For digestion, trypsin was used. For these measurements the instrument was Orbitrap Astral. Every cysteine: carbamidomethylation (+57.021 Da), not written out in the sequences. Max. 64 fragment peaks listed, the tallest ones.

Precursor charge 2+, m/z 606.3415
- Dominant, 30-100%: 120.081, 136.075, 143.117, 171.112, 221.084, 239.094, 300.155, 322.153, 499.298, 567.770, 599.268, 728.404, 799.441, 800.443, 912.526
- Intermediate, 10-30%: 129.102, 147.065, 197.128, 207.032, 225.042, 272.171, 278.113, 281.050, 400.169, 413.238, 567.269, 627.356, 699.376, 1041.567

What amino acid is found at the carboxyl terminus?
Arginine (R)

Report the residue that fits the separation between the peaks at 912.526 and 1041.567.
The residue matching the gap of 129.041 is glutamate (E), residue mass 129.043.

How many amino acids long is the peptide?
11 amino acid residues.

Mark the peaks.
272.171 (y_2); 499.298 (y_4); 627.356 (y_5); 728.404 (y_6); 799.441 (y_7); 912.526 (y_8); 1041.567 (y_9); 171.112 (b_2); 300.155 (b_3); 413.238 (b_4); 143.117 (a_2)

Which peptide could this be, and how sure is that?
- GLELATQINPR	99%

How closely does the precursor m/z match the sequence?
m/z calculated: 606.3408. Resulting error: +1.2 ppm.

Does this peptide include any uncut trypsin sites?
None.

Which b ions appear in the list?
b2, b3 and b4.